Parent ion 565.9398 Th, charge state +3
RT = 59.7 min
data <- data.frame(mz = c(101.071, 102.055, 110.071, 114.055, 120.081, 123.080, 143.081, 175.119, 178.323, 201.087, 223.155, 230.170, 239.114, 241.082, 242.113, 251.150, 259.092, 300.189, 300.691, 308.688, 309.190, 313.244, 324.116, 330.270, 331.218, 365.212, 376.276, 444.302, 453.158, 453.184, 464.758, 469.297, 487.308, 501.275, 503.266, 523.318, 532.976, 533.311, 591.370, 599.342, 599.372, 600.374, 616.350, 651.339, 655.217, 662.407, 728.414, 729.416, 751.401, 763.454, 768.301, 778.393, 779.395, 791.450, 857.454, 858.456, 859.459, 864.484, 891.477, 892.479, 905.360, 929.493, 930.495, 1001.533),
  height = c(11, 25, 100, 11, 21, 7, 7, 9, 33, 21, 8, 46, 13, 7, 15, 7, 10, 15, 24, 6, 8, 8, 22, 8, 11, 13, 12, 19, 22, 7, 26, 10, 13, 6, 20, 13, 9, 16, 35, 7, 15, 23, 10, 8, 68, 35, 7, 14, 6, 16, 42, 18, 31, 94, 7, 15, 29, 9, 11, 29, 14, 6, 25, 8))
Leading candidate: (tmt)-TIFAEHLSDEC(mmts)R
Chance of being right: 99%
PTMs: a TMT 6/10/11-plex tag on the N-terminus and methylthio (MMTS) blocking on C11
Elemental formula: C69[13C]4H115N18[15N]O23S2
Calculated mass: 1694.7959 Da
Explained intensity: 53%
Bond coverage: 10 of 11
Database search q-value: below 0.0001
From protein: Large ribosomal subunit protein uL3-like (Rpl3l, E9PWZ3)
Location: 104-115
Taxon: Mus musculus
Neutral mass: 1694.798 Da
Annotation: 110.071 immonium H, 791.450 b5, 655.217 y5, 230.170 intact tag, 768.301 y6, 662.407 b4, 591.370 b3, 464.758 b6^2+, 102.055 immonium E, 453.158 y3, 324.116 y2, 201.087 int(AE), 120.081 immonium F, 444.302 b2, 763.454 a5, 905.360 y7, 331.218 b1, 175.119 y1, 223.155 int(HL-CO), 251.150 int(HL), 453.184 y7^2+

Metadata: The sample originates from Mus musculus. Recorded for this sample: strain: C57BL/6J; material: quadriceps muscle; extract: TiO2 phosphopeptide enrichment (acetyl-lysine flow-through); sex: male; mixed groups: young, aged, aged + Corylin, pooled reference. The proteins were cleaved with trypsin. MS/MS acquired on Orbitrap Fusion Lumos.